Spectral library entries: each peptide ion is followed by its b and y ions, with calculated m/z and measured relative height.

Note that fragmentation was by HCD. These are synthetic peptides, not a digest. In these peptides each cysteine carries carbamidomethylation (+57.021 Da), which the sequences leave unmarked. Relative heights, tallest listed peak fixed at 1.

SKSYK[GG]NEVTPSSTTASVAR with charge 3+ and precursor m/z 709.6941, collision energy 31
175.119/0.030 = y1
216.134/0.130 = b2
246.156/0.020 = y2
303.166/0.030 = b3
345.224/0.010 = y3
432.257/0.080 = y4
466.230/0.050 = b4
476.230/0.070 = b7^2
488.757/0.590 = y10^2
503.294/0.110 = y5
525.764/0.060 = b8^2
539.280/0.180 = y11^2
576.288/0.130 = b9^2
604.341/0.180 = y6
624.815/0.020 = b10^2
668.331/0.020 = b11^2
705.389/0.150 = y7
708.367/0.070 = b5
710.357/0.070 = y14^2
762.370/0.010 = b13^2
792.421/0.260 = y8
822.410/0.040 = b6
879.453/0.270 = y9
941.463/0.010 = b17^2
951.453/0.100 = b7
976.506/1.000 = y10
1050.521/0.130 = b8
1077.553/0.230 = y11
1151.569/0.220 = b9
1176.622/0.030 = y12
1305.664/0.010 = y13

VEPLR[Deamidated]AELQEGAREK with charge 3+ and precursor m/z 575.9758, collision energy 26
229.118/0.290 = b2
465.754/0.010 = y8^2
530.275/0.010 = y9^2
560.315/0.020 = y5
565.794/0.070 = y10^2
644.336/0.050 = y11^2
689.358/0.030 = y6
700.878/0.030 = y12^2
749.405/1.000 = y13^2
813.926/0.020 = y14^2
817.416/0.010 = y7
1130.580/0.010 = y10

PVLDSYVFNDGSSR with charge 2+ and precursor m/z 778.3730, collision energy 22
197.128/0.600 = b2
310.213/0.400 = b3
406.204/0.200 = y4
425.239/0.600 = b4
635.274/0.400 = y6
675.335/0.400 = b6
774.403/0.400 = b7
782.343/1.000 = y7
881.411/0.600 = y8
1044.474/0.200 = y9
1131.506/0.400 = y10
1246.533/0.400 = y11
1359.618/0.800 = y12

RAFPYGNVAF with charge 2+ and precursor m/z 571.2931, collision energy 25
166.086/0.400 = y1
228.146/0.010 = b2
237.123/0.390 = y2
318.169/0.010 = b5^2
336.192/0.010 = y3
346.679/0.040 = b6^2
375.214/0.140 = b3
403.701/0.290 = b7^2
453.235/0.580 = b8^2
472.267/0.010 = b4
488.754/0.110 = b9^2
635.330/0.130 = b5
692.352/0.100 = b6
767.372/0.050 = y7
806.394/1.000 = b7
905.463/0.710 = b8
976.500/0.380 = b9

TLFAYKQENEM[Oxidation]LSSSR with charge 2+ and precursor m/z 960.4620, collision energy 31
175.119/0.130 = y1
215.139/0.810 = b2
262.151/0.090 = y2
349.183/0.220 = y3
362.207/1.000 = b3
433.245/0.720 = b4
436.215/0.370 = y4
491.256/0.030 = b8^2
549.299/0.180 = y5
596.308/0.190 = b5
662.812/0.430 = y11^2
696.334/0.160 = y6
724.403/0.030 = b6
744.343/0.370 = y12^2
779.862/0.350 = y13^2
825.377/0.150 = y7
852.461/0.270 = b7
853.396/0.650 = y14^2
909.938/0.030 = y15^2
939.420/0.380 = y8
981.504/0.180 = b8
1068.463/0.480 = y9
1095.547/0.030 = b9
1196.521/0.990 = y10
1224.589/0.080 = b10
1324.616/0.560 = y11
1487.679/0.210 = y12
1558.717/0.110 = y13

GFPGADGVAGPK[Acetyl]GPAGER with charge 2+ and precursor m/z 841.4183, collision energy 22
175.119/0.010 = y1
361.183/0.020 = y3
430.208/0.020 = b5
529.273/0.010 = y5
545.235/0.020 = b6
586.294/0.040 = y6
701.325/0.070 = b8
739.373/1.000 = y16^2
754.362/0.010 = b17^2
772.362/0.080 = b9
829.384/0.030 = b10
853.453/0.060 = y8
910.474/0.140 = y9
981.511/0.150 = y10
1080.580/0.010 = y11
1096.542/0.030 = b12
1137.601/0.050 = y12
1252.628/0.030 = y13
1380.687/0.010 = y15
1477.739/0.010 = y16

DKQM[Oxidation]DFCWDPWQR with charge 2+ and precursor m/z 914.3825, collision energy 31
175.119/0.100 = y1
244.129/0.060 = b2
303.178/0.030 = y2
372.188/0.100 = b3
519.223/0.030 = b4
586.310/1.000 = y4
634.250/0.060 = b5
701.337/0.100 = y5
781.319/0.040 = b6
856.869/0.020 = y12^2
887.416/0.080 = y6
1047.447/0.160 = y7
1127.428/0.020 = b8
1194.515/0.140 = y8
1242.455/0.190 = b9
1309.542/0.090 = y9
1456.577/0.050 = y10

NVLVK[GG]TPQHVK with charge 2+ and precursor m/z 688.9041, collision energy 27
147.113/0.070 = y1
214.119/0.520 = b2
246.181/0.050 = y2
327.203/0.600 = b3
383.240/0.070 = y3
426.271/0.240 = b4
476.272/0.110 = y7^2
511.299/0.030 = y4
525.806/0.240 = y8^2
582.348/1.000 = y9^2
608.352/0.350 = y5
668.409/0.100 = b5
709.399/0.470 = y6
769.457/0.070 = b6
951.537/0.800 = y7
1050.605/0.580 = y8
1131.627/0.090 = b9
1163.690/0.420 = y9
1230.695/0.050 = b10

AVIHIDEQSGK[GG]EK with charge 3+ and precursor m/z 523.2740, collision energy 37
147.113/0.100 = y1
171.113/0.310 = b2
259.650/0.060 = y3^2
276.155/0.220 = y2
284.197/0.020 = b3
331.677/0.040 = y5^2
389.708/0.040 = b7^2
421.256/0.500 = b4
518.293/0.370 = y3
534.340/0.230 = b5
575.315/0.680 = y4
642.813/0.130 = y10^2
649.367/0.450 = b6
662.347/1.000 = y5
699.355/0.020 = y11^2
778.409/0.410 = b7
790.405/0.040 = y6
906.468/0.080 = b8
919.448/0.060 = y7
1034.475/0.160 = y8
1147.559/0.100 = y9

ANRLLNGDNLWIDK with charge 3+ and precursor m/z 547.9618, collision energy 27
147.113/0.180 = y1
186.087/0.040 = b2
228.140/0.070 = b4^2
262.140/0.510 = y2
281.155/0.030 = y4^2
284.682/0.050 = b5^2
337.697/0.050 = y5^2
341.703/0.070 = b6^2
342.188/0.130 = b3
370.214/0.040 = b7^2
375.224/0.450 = y3
394.719/0.030 = y6^2
427.728/0.080 = b8^2
452.232/0.010 = y7^2
455.272/0.300 = b4
484.749/0.110 = b9^2
537.764/0.030 = y9^2
541.291/0.160 = b10^2
561.303/1.000 = y4
568.357/0.490 = b5
594.306/0.030 = y10^2
634.331/0.030 = b11^2
674.387/0.260 = y5
682.399/0.190 = b6
690.873/0.010 = b12^2
728.899/0.070 = y12^2
739.421/0.070 = b7
748.386/0.020 = b13^2
785.920/0.080 = y13^2
788.430/0.300 = y6
854.448/0.140 = b8
903.457/0.090 = y7
960.479/0.220 = y8
968.491/0.210 = b9
1074.521/0.140 = y9
1081.575/0.090 = b10

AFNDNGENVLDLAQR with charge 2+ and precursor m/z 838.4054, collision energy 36
175.119/0.290 = y1
219.113/0.200 = b2
303.178/0.160 = y2
333.156/0.040 = b3
374.215/0.360 = y3
448.183/0.060 = b4
487.299/1.000 = y4
602.326/0.510 = y5
619.247/0.010 = b6
715.410/0.680 = y6
814.478/0.250 = y7
928.521/0.430 = y8
1057.564/0.150 = y9
1114.585/0.420 = y10
1228.628/0.200 = y11
1343.655/0.120 = y12
1457.698/0.080 = y13